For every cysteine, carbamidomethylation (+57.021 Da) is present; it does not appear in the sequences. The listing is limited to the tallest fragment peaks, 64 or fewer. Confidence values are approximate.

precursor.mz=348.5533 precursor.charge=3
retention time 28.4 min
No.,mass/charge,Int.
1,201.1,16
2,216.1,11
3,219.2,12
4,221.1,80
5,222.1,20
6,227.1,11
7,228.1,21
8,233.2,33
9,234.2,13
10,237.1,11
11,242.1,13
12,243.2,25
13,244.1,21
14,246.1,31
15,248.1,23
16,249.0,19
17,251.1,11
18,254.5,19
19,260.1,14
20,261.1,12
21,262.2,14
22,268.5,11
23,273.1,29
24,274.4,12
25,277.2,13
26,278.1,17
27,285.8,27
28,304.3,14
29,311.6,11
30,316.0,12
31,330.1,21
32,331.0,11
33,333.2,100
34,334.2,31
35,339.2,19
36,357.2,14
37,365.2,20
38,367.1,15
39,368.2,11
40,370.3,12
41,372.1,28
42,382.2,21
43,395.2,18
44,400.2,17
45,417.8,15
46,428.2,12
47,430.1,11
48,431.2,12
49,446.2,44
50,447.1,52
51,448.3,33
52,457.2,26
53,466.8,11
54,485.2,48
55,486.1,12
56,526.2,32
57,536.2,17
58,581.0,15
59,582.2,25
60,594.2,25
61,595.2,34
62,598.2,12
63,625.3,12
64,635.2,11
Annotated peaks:
246.1	y2
333.2	y3
446.2	y4
242.1	b2
370.3	b3
485.2	b4
243.2	b4(2+)
598.2	b5
486.1	b4+i
Best match: IKQDILSVK
Est. probability: 99%
Mods: none | Molecular formula: C47H86N12O14 | Theoretical neutral mass: 1042.6386 Da | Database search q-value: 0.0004 | Protein: Nuclease SbcCD subunit C (sbcC, O06714) | Position in protein: 636-644 | Taxon: Bacillus subtilis | Precursor neutral mass: 1042.638 Da

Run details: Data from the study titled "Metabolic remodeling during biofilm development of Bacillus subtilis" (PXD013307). The material is from Bacillus subtilis subsp. subtilis NCIB 3610 = ATCC 6051 = DSM 10. Sample details: strain: NCIB 3610; material: pellicle biofilm cells; time: 28 h. Cleavage enzyme: trypsin. Fragmentation method: HCD. Fragment masses are of low resolution, good to about 0.5 m/z.